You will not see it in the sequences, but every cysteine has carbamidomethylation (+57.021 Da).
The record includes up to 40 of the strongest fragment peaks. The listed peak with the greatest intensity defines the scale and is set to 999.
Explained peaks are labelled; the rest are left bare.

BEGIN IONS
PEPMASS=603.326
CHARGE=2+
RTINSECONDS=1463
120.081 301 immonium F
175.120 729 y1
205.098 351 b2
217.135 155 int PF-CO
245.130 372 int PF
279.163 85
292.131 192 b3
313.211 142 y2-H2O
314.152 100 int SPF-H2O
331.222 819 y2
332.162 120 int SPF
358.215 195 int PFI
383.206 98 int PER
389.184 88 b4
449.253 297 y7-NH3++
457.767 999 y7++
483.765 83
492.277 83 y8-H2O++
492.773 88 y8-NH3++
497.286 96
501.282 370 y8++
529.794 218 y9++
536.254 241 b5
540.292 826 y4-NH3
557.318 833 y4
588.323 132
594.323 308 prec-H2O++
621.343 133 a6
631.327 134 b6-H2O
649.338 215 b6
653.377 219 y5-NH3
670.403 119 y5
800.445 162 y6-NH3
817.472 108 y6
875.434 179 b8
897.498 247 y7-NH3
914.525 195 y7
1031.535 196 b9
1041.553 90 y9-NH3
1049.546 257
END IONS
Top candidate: FGSPFIPERR - confident
Mods: none
Theoretical neutral mass: 1204.6353 Da
Backbone bonds with an ion: 8 of 9
Protein: Histone-lysine N-methyltransferase SETD5 (SETD5, Q9C0A6)
Organism: Homo sapiens
Neutral mass: 1204.637 Da
Order taken from the database: P7-E8

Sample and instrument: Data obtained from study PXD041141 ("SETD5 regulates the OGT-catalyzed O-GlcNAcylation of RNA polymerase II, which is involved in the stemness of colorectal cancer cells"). Organism of origin: Homo sapiens. Experimental condition: material: cells; genotype: overexpression of Flag-tagged SETD5 and OGT; treatment: Thiamet-G (OGA inhibitor); extract: anti-FLAG immunoprecipitation, SETD5 gel band in-gel tryptic digest. The peptides result from digestion with trypsin. Acquisition details: instrument Orbitrap Fusion Lumos, fragmentation HCD.